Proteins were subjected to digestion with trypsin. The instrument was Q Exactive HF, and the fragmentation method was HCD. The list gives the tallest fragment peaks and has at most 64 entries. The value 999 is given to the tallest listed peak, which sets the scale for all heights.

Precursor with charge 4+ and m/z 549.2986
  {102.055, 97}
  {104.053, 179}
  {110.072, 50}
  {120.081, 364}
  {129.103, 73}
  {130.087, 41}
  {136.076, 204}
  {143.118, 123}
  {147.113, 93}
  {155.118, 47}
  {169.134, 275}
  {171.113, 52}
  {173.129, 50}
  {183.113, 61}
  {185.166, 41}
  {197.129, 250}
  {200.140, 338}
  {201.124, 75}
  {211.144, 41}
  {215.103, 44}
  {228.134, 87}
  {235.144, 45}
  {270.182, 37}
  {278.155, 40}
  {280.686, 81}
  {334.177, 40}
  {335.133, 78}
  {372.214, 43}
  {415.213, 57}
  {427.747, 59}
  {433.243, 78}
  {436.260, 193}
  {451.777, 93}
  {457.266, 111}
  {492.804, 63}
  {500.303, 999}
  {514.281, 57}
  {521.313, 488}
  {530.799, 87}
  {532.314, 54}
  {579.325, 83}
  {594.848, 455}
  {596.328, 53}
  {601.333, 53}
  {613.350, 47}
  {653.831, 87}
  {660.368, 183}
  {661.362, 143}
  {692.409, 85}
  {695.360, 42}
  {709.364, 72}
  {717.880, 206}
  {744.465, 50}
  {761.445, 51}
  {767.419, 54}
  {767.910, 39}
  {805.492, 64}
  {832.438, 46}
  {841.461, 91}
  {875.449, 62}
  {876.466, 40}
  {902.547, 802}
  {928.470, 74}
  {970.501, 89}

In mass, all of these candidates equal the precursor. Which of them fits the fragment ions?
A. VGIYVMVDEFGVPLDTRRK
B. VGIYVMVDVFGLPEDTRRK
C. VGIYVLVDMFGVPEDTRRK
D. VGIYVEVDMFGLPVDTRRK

The answer is VGIYVEVDMFGLPVDTRRK, option D.

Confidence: 99%
Identified fragments:
| m/z | ion |
|---|---|
| 147.113 | y1 |
| 280.686 | y4 2+ |
| 436.260 | y7 2+ |
| 492.804 | y8 2+ |
| 521.313 | y9 2+ |
| 594.848 | y10 2+ |
| 660.368 | y11 2+ |
| 717.880 | y12 2+ |
| 767.419 | y13 2+ |
| 270.182 | b3 |
| 433.243 | b4 |
| 532.314 | b5 |
| 661.362 | b6 |
| 875.449 | b8 |
| 130.087 | y1-NH3 |
| 427.747 | y7-NH3 2+ |
| 709.364 | y12-NH3 2+ |
| 129.103 | a2 |
| 334.177 | internal GIY |
| 102.055 | immonium E |
| 104.053 | immonium M |
| 120.081 | immonium F |
| 136.076 | immonium Y |
Further peaks fit a co-eluting peptide: NIYGNIEDLVVHMK, charge 3, m/z 548.95; its peaks: b2 228.134, y2 278.155, y3 415.213, y4 514.281, y5 613.350, y7 841.461, y8 970.501